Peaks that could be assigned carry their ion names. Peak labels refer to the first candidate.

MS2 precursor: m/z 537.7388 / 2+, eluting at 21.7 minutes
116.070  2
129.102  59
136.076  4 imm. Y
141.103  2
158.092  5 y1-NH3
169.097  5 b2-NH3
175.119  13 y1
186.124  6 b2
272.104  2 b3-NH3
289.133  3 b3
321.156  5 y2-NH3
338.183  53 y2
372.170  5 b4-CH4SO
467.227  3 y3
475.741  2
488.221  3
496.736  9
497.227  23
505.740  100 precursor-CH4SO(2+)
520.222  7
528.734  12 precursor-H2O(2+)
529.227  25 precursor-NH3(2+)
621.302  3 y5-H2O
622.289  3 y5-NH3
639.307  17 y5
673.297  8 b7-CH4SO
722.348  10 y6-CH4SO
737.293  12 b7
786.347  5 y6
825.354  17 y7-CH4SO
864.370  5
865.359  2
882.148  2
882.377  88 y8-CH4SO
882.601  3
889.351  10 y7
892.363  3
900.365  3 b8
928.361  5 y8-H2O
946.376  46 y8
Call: KGCM(+15.99)TAEYR, 0.99
Modifications: oxidation on M4
Calculated mass: 1073.4634 Da
Precursor error: -0.3 ppm
Share of listed intensity explained: 79%
Cleavages seen: 7 of 8
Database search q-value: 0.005
Source protein: Vitellogenin (RvY_01073-1, A0A1D1UL42)
Position in protein: 1336-1344
Observed mass: 1073.463 Da
Order not fixed by the main ion series: T5-A6

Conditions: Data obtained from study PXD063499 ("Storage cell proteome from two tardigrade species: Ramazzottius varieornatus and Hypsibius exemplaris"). Species in the dataset: Ramazzottius varieornatus and Hypsibius exemplaris. The sample: material: storage cells; treatment: starved 48 h. Digestion protease: trypsin. Spectra were acquired by HCD fragmentation; the instrument was Orbitrap Exploris 480.